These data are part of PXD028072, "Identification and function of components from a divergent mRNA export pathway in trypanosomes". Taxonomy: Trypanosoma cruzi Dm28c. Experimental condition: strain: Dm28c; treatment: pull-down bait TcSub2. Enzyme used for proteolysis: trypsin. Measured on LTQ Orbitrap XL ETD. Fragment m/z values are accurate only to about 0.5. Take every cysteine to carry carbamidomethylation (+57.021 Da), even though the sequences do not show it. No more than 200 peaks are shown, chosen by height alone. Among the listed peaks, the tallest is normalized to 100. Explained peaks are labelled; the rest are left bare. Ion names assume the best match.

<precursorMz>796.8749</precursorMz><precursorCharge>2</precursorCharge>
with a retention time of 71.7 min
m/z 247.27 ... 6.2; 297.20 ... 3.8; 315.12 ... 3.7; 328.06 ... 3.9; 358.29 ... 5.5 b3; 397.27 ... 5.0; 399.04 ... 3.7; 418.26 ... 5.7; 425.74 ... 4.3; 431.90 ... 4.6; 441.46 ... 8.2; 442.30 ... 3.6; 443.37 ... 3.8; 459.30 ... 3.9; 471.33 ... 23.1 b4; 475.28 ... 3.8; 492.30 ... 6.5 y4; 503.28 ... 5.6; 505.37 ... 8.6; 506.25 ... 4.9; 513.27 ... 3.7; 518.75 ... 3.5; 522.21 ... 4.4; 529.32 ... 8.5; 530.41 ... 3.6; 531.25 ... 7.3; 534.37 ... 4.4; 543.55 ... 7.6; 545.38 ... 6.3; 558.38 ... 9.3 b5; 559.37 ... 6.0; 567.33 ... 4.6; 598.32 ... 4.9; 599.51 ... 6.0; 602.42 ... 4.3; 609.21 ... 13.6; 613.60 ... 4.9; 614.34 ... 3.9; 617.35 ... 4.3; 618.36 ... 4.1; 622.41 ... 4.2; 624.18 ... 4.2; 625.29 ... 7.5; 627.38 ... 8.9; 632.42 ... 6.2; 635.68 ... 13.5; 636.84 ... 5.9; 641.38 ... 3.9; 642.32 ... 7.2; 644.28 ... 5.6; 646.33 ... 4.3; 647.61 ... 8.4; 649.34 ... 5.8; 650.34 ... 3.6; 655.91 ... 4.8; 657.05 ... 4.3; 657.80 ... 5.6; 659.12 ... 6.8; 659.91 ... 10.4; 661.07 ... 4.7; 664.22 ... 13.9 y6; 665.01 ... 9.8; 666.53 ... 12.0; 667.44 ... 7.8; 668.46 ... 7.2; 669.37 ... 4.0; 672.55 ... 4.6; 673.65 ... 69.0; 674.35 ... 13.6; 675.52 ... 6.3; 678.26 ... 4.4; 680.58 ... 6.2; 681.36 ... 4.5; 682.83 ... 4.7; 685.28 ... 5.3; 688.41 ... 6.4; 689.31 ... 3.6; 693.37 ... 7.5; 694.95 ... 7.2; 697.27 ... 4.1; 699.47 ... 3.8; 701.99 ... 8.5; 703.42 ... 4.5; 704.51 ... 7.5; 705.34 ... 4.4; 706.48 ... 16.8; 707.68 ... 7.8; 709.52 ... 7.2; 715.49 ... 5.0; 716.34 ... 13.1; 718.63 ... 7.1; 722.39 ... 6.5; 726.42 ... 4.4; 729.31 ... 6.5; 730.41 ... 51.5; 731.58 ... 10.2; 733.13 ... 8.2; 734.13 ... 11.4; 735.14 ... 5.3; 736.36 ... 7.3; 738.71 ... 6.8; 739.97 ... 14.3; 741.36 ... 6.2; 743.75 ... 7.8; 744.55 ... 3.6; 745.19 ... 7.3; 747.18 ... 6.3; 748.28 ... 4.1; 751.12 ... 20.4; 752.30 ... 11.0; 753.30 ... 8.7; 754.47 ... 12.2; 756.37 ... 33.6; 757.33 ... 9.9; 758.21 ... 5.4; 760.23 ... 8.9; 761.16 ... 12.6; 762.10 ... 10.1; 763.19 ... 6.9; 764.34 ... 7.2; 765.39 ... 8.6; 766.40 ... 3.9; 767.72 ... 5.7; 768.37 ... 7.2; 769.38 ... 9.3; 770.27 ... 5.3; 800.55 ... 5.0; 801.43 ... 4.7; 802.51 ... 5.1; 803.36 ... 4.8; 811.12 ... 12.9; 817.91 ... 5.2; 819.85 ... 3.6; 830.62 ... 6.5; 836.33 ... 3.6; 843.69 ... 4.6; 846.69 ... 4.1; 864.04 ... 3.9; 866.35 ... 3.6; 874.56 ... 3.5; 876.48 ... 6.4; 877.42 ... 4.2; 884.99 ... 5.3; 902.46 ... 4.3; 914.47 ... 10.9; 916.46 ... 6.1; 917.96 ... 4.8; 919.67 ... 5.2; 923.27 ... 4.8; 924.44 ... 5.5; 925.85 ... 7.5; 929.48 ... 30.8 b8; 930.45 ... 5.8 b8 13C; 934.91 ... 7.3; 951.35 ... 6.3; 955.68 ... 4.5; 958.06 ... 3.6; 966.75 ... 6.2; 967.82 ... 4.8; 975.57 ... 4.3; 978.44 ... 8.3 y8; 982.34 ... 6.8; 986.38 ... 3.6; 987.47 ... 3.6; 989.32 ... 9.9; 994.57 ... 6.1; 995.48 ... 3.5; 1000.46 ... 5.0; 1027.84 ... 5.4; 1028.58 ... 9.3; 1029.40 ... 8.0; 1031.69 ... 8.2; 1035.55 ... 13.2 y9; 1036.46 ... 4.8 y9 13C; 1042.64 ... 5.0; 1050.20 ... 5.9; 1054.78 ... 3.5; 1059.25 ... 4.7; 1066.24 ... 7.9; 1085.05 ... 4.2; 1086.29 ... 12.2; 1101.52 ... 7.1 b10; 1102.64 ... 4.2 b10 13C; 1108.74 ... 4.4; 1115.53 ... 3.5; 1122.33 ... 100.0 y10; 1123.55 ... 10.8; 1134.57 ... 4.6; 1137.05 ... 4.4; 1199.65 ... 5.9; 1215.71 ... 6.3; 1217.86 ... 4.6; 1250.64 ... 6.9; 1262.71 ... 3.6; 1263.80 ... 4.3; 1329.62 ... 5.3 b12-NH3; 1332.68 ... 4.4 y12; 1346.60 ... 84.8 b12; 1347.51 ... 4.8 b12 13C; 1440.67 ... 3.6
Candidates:
- FIPISGWQGDNMID 99%
Mods: none
Formula: C72H105N17O22S
Theoretical neutral mass: 1591.7341 Da
Explained intensity: 20%
Cleavages seen: 8 of 13
Protein match: Elongation factor 1-alpha (Ef-1-alpha) (TCDM_04654, V5DGZ5)
Residues: 190-203
Precursor neutral mass: 1591.735 Da
Specificity: one end was not made by the enzyme
Order not fixed by the main ion series: F1-I2, W7-Q8, G9-D10, N11-M12, I13-D14